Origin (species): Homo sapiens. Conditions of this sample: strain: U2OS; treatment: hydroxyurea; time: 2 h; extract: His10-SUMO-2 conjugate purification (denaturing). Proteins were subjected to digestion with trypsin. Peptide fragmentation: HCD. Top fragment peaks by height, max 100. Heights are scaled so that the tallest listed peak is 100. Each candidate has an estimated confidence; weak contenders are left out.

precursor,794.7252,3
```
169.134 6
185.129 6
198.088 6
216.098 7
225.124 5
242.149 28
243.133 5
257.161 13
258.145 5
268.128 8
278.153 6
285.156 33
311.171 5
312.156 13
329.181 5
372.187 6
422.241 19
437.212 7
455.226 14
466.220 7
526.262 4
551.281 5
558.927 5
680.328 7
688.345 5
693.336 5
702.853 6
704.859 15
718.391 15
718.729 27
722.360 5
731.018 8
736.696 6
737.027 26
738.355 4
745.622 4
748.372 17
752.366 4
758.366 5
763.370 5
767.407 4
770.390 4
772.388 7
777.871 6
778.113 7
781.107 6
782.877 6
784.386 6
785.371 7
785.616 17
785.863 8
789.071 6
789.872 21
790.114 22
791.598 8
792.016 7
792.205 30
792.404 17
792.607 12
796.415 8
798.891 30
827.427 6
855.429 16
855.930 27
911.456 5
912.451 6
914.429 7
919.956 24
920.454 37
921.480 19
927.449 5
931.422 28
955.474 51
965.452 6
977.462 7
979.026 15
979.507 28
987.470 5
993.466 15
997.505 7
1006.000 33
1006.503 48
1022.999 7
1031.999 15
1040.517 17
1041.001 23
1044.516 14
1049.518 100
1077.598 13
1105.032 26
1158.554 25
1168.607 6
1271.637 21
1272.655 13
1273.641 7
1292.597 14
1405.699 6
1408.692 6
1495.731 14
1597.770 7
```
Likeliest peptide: (carb)-LQSTAELTSHLNIHNEEFQK
Assignment confidence: 0.99
Other candidates: none
Calculated mass: 2381.1612 Da
Explained intensity: 55%
Bonds covered: 15 of 19
Stretches of unproven order: L1-Q2, H14-N15, F18-K20
Peak assignments: 1049.518 is y18^2, 955.474 is y16^2, 1006.503 is y17^2 13C, 920.454 is y15^2 13C, 1006.000 is y17^2, 285.156 is b2, 798.891 is y13^2, 931.422 is y7, 855.930 is y14^2 13C, 1105.032 is y19-NH3^2, 1158.554 is y9, 919.956 is y15^2, 1041.001 is y18-NH3^2, 1271.637 is y10, 789.872 is y13-H2O^2, 422.241 is y3, 748.372 is y12^2, 1040.517 is y18-H2O^2, 855.429 is y14^2, 704.859 is y11^2, 455.226 is b4-H2O, 1044.516 is y8, 1495.731 is y12, 257.161 is a2, 268.128 is b2-NH3, 680.328 is y5, 216.098 is QS internal, 466.220 is y7^2, 1408.692 is y11, 372.187 is b3, 198.088 is QS-H2O internal, 551.281 is y4, 243.133 is EL internal, 911.456 is y15-NH3^2, 225.124 is EL-H2O internal, 258.145 is y2-NH3, 526.262 is b5-H2O